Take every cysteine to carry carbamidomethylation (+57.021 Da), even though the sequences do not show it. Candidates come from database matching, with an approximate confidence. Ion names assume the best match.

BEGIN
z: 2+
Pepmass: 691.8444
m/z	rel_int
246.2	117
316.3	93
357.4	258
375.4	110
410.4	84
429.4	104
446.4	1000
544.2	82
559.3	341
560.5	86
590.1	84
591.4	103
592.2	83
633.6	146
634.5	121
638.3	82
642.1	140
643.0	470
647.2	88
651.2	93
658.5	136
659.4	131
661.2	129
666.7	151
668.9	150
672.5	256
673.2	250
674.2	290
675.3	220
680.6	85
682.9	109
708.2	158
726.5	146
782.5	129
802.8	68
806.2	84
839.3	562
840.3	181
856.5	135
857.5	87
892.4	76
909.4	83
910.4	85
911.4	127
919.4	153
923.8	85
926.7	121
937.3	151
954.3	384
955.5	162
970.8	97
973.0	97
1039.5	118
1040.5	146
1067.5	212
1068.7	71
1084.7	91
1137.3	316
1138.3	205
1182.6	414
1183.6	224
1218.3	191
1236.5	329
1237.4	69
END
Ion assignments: 246.2 (y_2); 375.4 (y_3); 446.4 (y_4); 559.3 (y_5); 672.5 (y_6); 839.3 (y_7); 954.3 (y_8); 1067.5 (y_9); 1182.6 (y_10); 316.3 (b_3); 544.2 (b_5); 937.3 (b_8); 1137.3 (b_10); 1236.5 (b_11); 856.5 (y_8-H3PO4); 806.2 (b_7-H2O); 919.4 (b_8-H2O); 910.4 (b_9-H3PO4); 1039.5 (b_10-H3PO4); 643.0 (prec-H3PO4²⁺); 682.9 (prec-H2O²⁺); 560.5 (y_5 13C); 840.3 (y_7 13C); 857.5 (y_8-H3PO4 13C); 955.5 (y_8 13C); 1068.7 (y_9 13C); 1138.3 (b_10 13C); 1183.6 (y_10 13C); 1237.4 (b_11 13C)
Candidates, best first:
#1 SLDLDS(ph)IIAEVK	high
Molecular formula: C57H100N13O24P | Precursor mass error: +0.0 ppm | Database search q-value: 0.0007 | Protein match: Keratin, type II cytoskeletal 1 (KRT1, P04264) | Order taken from the database: S1-L2

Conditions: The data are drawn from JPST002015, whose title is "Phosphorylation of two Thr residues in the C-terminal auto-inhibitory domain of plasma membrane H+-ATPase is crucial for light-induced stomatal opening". The origin of the sample is Arabidopsis thaliana. The study asks how blue light activates the plasma membrane H+-ATPase in Arabidopsis guard cells. Guard cell protoplasts pre-illuminated with red light were given a blue light pulse and sampled before and at timepoints after the pulse for phosphoproteome analysis. Site-directed mutants of AHA1 phosphosites were used to test function. The sample: material: guard cell protoplasts; extract: phosphopeptides (HAMMOC enrichment). Proteolysis was carried out with trypsin. Measured on LTQ Orbitrap. The fragment scans are low resolution (about ±0.5 m/z).